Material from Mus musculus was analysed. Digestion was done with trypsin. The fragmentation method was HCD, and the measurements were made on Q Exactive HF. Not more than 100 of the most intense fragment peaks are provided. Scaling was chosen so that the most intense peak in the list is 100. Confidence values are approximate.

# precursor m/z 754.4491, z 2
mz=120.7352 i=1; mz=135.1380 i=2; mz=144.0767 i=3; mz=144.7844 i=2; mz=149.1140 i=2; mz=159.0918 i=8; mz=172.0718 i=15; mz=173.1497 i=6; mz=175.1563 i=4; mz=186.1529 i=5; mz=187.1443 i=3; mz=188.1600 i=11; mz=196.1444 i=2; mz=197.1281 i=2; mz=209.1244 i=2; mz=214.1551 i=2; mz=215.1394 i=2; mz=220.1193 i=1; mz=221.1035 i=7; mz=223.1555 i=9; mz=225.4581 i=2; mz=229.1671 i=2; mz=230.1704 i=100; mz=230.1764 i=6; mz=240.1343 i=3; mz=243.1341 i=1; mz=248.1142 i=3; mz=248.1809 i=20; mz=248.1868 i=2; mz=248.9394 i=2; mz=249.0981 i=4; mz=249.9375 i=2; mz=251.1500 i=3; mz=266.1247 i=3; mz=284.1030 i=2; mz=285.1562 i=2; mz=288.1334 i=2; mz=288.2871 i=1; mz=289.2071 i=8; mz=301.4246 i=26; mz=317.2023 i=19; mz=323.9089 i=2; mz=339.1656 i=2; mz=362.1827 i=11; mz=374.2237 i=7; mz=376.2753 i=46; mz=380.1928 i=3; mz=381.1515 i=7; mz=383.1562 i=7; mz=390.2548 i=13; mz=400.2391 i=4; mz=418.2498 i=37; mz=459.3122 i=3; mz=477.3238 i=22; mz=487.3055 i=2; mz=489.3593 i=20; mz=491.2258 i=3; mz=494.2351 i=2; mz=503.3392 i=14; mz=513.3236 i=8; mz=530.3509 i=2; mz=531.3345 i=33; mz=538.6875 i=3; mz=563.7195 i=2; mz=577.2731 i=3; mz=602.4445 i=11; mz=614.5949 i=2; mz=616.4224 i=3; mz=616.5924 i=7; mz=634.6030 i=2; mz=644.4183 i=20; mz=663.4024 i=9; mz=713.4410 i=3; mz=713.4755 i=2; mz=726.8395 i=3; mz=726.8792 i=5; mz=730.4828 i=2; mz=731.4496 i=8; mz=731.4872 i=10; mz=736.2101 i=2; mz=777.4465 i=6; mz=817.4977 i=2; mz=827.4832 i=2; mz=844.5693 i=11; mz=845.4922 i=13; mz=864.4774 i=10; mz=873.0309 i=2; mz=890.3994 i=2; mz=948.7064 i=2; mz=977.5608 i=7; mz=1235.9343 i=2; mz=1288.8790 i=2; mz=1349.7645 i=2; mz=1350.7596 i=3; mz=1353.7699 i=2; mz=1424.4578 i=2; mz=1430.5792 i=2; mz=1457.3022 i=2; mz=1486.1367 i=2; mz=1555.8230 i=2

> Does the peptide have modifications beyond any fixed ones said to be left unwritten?
Yes. To report: a TMT 6/10/11-plex tag on the N-terminus and a TMT 6/10/11-plex tag on K9.

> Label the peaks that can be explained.
376.28 -> y1+ | 477.32 -> y2+ | 663.40 -> y3+ | 777.45 -> y4+ | 864.48 -> y5+ | 977.56 -> y6+ | 317.20 -> b1+ | 418.25 -> b2+ | 531.33 -> b3+ | 644.42 -> b4+ | 731.45 -> b5+ | 845.49 -> b6+ | 459.31 -> y2-H2O+ | 400.24 -> b2-H2O+ | 513.32 -> b3-H2O+ | 713.44 -> b5-H2O+ | 827.48 -> b6-H2O+ | 289.21 -> a1+ | 390.25 -> a2+ | 503.34 -> a3+ | 616.42 -> a4+ | 817.50 -> a6+ | 187.14 -> int(TI-CO) | 197.13 -> int(TI-H2O) | 215.14 -> int(TI) | 288.13 -> int(WT) | 159.09 -> Imm-W | 230.17 -> whole tag

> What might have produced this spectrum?
[+229.1629]-STILSNWTK[+229.1629] (99%)